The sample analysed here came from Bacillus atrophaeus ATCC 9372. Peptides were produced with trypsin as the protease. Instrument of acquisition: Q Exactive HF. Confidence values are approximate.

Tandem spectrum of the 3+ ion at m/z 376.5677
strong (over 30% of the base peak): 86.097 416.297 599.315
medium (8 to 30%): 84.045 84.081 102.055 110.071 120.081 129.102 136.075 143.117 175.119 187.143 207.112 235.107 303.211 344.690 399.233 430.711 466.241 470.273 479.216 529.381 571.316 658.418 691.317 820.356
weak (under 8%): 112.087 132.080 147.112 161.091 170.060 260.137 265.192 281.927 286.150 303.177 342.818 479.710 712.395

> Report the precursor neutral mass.
1126.681 Da, the result of (m/z minus 1.00728) times 3.

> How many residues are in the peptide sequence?
Peptide length = 9 residues.

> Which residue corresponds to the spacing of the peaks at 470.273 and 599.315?
The spacing of 129.042 matches glutamate (E), whose residue mass is 129.043.

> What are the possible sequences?
REIAEILKR
Est. probability: 0.99
Alternatives: none found

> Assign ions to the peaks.
86.097 [imm(L/I)], 599.315 [b5], 416.297 [y3], 175.119 [y1], 470.273 [b4], 102.055 [imm(E)], 84.045 [imm(E-H2O)], 399.233 [b3], 303.211 [y2], 529.381 [y4], 84.081 [imm(K-NH3)], 571.316 [a5], 658.418 [y5], 712.395 [b6], 286.150 [b2], 265.192 [y4^2], 112.087 [imm(R-NH3)]

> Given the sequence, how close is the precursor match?
From the calculated m/z, 376.5680, an error of -0.9 ppm follows.

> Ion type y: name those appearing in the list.
y1, y2, y3, y4 and y5.

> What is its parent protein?
Small ribosomal subunit protein uS8 (rpsH, A0ABM5M3R0), residues 34 to 42.

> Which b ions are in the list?
b2, b3, b4, b5 and b6.